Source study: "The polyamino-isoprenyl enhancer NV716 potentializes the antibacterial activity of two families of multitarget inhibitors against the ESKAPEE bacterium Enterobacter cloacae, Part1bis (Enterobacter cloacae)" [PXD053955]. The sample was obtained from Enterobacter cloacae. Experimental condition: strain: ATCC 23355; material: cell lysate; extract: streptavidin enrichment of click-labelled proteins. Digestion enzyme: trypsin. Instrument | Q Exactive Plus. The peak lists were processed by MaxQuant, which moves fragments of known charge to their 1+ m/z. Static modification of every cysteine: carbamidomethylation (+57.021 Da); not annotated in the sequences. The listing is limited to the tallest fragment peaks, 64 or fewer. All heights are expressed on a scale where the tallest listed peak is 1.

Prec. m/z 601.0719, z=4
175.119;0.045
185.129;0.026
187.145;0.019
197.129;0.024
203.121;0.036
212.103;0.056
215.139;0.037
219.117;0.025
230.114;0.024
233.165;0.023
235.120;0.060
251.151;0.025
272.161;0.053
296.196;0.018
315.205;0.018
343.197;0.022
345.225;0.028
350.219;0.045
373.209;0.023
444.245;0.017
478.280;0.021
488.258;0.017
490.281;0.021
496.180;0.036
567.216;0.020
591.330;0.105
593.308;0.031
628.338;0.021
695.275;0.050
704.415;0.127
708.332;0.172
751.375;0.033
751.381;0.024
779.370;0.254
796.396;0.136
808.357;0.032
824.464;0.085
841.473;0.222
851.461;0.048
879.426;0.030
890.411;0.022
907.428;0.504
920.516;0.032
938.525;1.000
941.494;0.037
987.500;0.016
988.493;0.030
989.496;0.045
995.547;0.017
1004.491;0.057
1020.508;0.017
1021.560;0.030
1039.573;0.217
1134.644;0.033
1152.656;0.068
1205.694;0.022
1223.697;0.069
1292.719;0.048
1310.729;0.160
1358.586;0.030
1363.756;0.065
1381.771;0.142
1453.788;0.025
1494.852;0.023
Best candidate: VIHQDDAQIASALTPHLTMLAR [high]
Monoisotopic mass: 2400.2584 Da
Precursor error: +0.1 ppm
Bonds covered: 17 of 21
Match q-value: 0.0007
Source protein: N-acetylmuramic acid 6-phosphate etherase (HWQ14_13295, A0A7H8UGI7)
Protein positions: 31-52
Taxon: Enterobacter cloacae
Neutral mass: 2400.258 Da
Order taken from the database: V1-H3, M19-A21
Labelled peaks:
175.119  y1
185.129  internal IA
187.145  internal LT-CO
197.129  internal LT-H2O
212.103  internal ASA-H2O
215.139  internal LT
230.114  internal ASA
235.120  internal PH
251.151  internal IH
272.161  internal IAS
343.197  internal IASA
350.219  b3
373.209  internal SALT
478.280  b4
490.281  y4
496.180  internal HQDD
591.330  y5
593.308  b5
704.415  y6
708.332  b6
751.375  a7
779.370  b7
841.473  y7
907.428  b8
920.516  y8-H2O
938.525  y8
1020.508  b9
1021.560  y9-H2O
1039.573  y9
1134.644  y10-H2O
1152.656  y10
1205.694  y11-H2O
1223.697  y11
1292.719  y12-H2O
1310.729  y12
1363.756  y13-H2O
1381.771  y13
1494.852  y14